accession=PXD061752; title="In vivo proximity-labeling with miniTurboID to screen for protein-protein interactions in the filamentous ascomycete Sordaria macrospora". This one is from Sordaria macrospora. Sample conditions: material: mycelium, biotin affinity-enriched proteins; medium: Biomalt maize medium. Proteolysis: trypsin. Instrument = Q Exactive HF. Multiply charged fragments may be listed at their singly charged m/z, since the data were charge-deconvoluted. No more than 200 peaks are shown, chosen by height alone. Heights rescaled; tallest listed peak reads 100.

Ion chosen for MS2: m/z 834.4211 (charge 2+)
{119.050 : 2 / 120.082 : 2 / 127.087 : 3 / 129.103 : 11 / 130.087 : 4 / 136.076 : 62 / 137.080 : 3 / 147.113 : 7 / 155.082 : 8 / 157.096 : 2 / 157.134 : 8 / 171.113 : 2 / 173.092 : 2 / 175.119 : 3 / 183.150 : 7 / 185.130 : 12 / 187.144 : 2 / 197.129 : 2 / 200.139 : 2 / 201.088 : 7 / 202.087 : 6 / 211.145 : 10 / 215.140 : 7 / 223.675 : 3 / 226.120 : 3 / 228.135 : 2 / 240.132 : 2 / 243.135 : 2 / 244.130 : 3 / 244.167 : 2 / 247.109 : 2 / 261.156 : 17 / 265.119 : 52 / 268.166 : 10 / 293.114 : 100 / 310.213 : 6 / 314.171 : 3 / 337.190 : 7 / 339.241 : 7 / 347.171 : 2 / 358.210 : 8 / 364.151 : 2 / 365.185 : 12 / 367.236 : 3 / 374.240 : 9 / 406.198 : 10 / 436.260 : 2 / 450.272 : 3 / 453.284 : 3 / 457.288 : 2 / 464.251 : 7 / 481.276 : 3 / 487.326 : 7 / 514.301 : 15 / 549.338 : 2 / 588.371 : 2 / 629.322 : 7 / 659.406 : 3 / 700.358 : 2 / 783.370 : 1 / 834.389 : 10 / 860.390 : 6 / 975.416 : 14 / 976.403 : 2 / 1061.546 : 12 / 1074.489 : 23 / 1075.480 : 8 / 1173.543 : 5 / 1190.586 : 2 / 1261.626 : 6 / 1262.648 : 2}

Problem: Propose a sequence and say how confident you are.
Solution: INGPLVVDC[+57.0215]AN[+0.9840]GVGGPK 0.99

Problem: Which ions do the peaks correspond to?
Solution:
mz,ion
129.10,y1-18
130.09,y1-17
147.11,y1
200.14,a2
228.14,b2
244.17,y2
358.21,y4
365.19,b4-17
514.30,y6
629.32,y7
700.36,y8
860.39,y9
975.42,y10
1074.49,y11
1173.54,y12

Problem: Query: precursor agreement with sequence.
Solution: The calculated m/z comes out at 834.4247, for an error of -4.3 ppm.